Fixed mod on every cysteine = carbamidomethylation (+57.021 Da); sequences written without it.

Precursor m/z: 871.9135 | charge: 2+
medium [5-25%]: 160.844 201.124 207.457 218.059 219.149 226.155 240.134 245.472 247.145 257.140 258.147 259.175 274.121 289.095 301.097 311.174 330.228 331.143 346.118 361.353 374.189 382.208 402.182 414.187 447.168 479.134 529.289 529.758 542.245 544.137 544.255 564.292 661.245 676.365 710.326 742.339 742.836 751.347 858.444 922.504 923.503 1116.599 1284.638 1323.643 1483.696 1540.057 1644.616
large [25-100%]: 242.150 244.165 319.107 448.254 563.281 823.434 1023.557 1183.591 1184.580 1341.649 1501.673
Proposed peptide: AGICGTCTVFIDGFPK, probability 99%
Modified residues: only the fixed ones | Chemical formula: C77H119N19O23S2 | Calculated mass: 1741.8168 Da | Matched intensity: 76% | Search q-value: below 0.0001 | Organism: Aquifex aeolicus | Measured neutral mass: 1741.812 Da | Order not fixed by the main ion series: A1-I3, G13-F14, P15-K16
Annotated peaks:
mz,ion
244.17,y_2
1341.65,y_12
823.43,y_7
448.25,y_4
1183.59,y_10
1023.56,y_9
563.28,y_5
1501.67,y_13
319.11,internal-CGT
242.15,b_3
1284.64,y_11
676.37,y_6
742.84,y_13-NH3++
219.15,internal-VF-CO
742.34,y_13-H2O++
226.16,y_2-H2O
402.18,b_4
923.50,y_8 13C
922.50,y_8
301.10,internal-CGT-H2O
218.06,internal-CG
751.35,y_13++
1323.64,y_12-H2O
247.15,internal-VF
542.25,b_6-H2O
274.12,internal-IC
331.14,internal-GIC
479.13,internal-CGTC
201.12,internal-TV

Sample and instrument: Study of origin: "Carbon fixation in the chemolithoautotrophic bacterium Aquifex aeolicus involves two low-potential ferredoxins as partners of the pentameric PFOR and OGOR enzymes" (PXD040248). The analysed material came from Aquifex aeolicus. Experimental condition: strain: VF5; material: cells; medium: SME mineral medium with H2/CO2 and thiosulfate; time: late exponential phase; extract: soluble fraction. The proteins had been digested by trypsin. Acquired on Q Exactive with HCD.